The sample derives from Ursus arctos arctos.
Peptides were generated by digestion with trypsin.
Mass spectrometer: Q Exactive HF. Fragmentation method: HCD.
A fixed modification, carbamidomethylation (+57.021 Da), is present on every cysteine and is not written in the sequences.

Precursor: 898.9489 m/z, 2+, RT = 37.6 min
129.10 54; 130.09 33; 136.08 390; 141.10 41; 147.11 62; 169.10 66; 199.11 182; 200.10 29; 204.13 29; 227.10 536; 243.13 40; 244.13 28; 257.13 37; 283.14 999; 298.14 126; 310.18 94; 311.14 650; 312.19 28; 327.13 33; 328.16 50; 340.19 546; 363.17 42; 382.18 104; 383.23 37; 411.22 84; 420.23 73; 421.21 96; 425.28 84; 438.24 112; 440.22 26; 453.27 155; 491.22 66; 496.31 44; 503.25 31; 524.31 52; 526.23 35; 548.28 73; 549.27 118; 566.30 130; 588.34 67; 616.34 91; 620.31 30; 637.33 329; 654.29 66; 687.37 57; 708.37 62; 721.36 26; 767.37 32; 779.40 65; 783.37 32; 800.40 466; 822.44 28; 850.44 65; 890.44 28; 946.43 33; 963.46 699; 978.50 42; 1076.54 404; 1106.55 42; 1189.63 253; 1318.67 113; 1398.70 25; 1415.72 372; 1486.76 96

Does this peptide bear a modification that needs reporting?
No, none to report.

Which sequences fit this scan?
FYAPELLYYAQQYK, 99%

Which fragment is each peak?
m/z 147.11: y(1)
m/z 310.18: y(2)
m/z 438.24: y(3)
m/z 566.30: y(4)
m/z 637.33: y(5)
m/z 800.40: y(6)
m/z 963.46: y(7)
m/z 1076.54: y(8)
m/z 1189.63: y(9)
m/z 1318.67: y(10)
m/z 1415.72: y(11)
m/z 708.37: y(11)++
m/z 1486.76: y(12)
m/z 311.14: b(2)
m/z 382.18: b(3)
m/z 721.36: b(6)
m/z 129.10: y(1)-H2O
m/z 130.09: y(1)-NH3
m/z 421.21: y(3)-NH3
m/z 548.28: y(4)-H2O
m/z 549.27: y(4)-NH3
m/z 620.31: y(5)-NH3
m/z 783.37: y(6)-NH3
m/z 946.43: y(7)-NH3
m/z 1398.70: y(11)-NH3
m/z 283.14: a(2)
m/z 890.44: prec-NH3++
m/z 141.10: int AP-CO
m/z 169.10: int AP
m/z 199.11: int PE-CO
m/z 200.10: int AQ
m/z 227.10: int PE
m/z 243.13: int EL
m/z 257.13: int QQ
m/z 298.14: int APE
m/z 327.13: int YY
m/z 328.16: int AQQ
m/z 340.19: int PEL
m/z 363.17: int YAQ
m/z 411.22: int APEL
m/z 440.22: int LYY
m/z 453.27: int PELL
m/z 491.22: int YAQQ
m/z 526.23: int YYAQ
m/z 616.34: int PELLY
m/z 779.40: int PELLYY
m/z 136.08: Y immonium

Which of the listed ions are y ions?
y1, y2, y3, y4, y5, y6, y7, y8, y9, y10, y11 and y12.

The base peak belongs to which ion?
mz=283.14; ion=a(2); description=the first 2 residues (FY), charge 1+, minus CO

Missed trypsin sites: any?
Missed sites: 0.

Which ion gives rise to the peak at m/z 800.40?
The peak at m/z 800.40 is assigned to y(6), which represents the last 6 residues (YAQQYK), charge 1+.